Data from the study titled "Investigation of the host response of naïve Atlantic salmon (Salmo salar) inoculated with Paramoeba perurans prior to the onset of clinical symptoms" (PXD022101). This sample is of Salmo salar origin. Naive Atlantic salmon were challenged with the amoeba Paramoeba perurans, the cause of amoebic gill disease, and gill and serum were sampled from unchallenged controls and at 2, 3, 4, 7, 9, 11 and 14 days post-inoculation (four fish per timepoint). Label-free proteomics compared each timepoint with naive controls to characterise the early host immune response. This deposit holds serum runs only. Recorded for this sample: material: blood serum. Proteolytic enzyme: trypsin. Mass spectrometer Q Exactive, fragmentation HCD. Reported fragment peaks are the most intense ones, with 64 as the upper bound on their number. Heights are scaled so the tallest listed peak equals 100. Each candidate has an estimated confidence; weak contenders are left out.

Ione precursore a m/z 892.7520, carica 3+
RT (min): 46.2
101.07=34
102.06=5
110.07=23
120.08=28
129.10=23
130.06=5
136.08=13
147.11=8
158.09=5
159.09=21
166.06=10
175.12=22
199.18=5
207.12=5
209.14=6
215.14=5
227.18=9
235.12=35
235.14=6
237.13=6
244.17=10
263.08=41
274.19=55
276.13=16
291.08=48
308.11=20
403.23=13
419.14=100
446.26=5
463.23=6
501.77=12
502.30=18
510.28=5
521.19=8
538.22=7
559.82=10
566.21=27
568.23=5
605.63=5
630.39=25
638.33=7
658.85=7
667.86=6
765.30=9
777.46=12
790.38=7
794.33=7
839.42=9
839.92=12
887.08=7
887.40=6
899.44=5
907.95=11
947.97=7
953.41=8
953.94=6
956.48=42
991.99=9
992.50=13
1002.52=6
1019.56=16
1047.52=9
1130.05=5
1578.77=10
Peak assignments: 175.12 (y1) | 274.19 (y2) | 403.23 (y3) | 502.30 (y4) | 630.39 (y5) | 777.46 (y6) | 446.26 (y7^2) | 1019.56 (y8) | 510.28 (y8^2) | 559.82 (y9^2) | 1578.77 (y13) | 839.42 (y14^2) | 907.95 (y15^2) | 956.48 (y16^2) | 991.99 (y17^2) | 291.08 (b2) | 419.14 (b3) | 566.21 (b4) | 765.30 (b6) | 158.09 (y1-NH3) | 1002.52 (y8-NH3) | 501.77 (y8-NH3^2) | 899.44 (y15-NH3^2) | 947.97 (y16-NH3^2) | 1047.52 (y18-NH3^2) | 263.08 (a2) | 887.08 (precursor-NH3^3) | 207.12 (PH-CO internal) | 209.14 (HV-CO internal) | 235.12 (PH internal) | 237.13 (HV internal) | 276.13 (FQ internal) | 463.23 (PHVE internal) | 101.07 (imm Q) | 102.06 (imm E) | 110.07 (imm H) | 120.08 (imm F) | 839.92 (y14^2 13C) | 992.50 (y17^2 13C)
Candidates, best first:
* C[Pyro-carbamidomethyl]FQFQAPHVESDEVQNFKVEVR (75%)
Measured neutral mass: 2675.234 Da